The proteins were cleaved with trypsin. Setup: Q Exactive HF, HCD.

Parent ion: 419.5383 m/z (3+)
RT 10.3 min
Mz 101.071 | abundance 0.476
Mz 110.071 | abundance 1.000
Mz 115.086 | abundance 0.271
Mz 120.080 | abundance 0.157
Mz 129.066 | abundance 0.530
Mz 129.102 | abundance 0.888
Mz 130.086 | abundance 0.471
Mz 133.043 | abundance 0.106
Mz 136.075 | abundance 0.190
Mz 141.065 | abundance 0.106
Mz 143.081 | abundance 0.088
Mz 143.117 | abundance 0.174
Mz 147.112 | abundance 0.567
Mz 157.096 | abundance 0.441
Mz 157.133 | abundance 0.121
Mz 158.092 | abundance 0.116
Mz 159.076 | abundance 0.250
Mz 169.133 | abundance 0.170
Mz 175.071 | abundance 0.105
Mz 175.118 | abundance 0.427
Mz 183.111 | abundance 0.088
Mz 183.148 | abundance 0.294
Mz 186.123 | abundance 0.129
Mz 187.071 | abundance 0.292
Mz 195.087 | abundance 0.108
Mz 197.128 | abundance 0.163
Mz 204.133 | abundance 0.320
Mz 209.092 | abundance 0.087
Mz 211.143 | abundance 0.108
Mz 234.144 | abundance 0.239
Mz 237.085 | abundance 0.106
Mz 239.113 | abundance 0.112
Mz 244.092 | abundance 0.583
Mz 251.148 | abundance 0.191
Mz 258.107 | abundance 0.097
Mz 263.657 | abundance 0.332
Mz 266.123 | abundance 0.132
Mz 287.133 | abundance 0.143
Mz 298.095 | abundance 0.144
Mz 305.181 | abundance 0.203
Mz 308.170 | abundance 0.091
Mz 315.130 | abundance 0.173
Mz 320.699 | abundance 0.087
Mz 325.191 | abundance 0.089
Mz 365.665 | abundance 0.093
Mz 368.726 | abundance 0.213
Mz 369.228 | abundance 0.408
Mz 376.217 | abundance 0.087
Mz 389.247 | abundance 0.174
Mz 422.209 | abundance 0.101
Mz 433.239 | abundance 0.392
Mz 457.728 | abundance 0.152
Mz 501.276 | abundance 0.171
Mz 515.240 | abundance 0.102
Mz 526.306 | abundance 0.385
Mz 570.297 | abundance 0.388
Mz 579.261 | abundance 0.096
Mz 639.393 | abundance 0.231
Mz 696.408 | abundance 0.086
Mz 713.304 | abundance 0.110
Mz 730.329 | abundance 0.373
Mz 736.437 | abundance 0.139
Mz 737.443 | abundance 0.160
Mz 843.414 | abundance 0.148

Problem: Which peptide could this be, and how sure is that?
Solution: VGADALC[Carbamidomethyl]HGATGK [almost certain]

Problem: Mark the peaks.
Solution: 110.071 -> imm. H | 129.102 -> a2 | 130.086 -> y1-NH3 | 133.043 -> imm. C(cam) | 147.112 -> y1 | 157.096 -> b2 | 186.123 -> y2-H2O | 204.133 -> y2 | 244.092 -> int GAD | 258.107 -> int ADA | 266.123 -> int HGA | 287.133 -> int GATG | 305.181 -> y3 | 315.130 -> int GADA | 365.665 -> y7++ | 376.217 -> y4 | 422.209 -> y8++ | 433.239 -> y5 | 457.728 -> y9++ | 515.240 -> y10++ | 570.297 -> y6 | 713.304 -> y7-NH3 | 730.329 -> y7 | 843.414 -> y8

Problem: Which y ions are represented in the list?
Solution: y1, y2, y3, y4, y5, y6, y7, y8, y9 and y10.

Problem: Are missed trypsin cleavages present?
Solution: Missed sites: 0.

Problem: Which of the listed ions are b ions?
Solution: b2.

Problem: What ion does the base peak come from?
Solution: Ion: imm. H. m/z: 110.071. Corresponds to the immonium ion of histidine.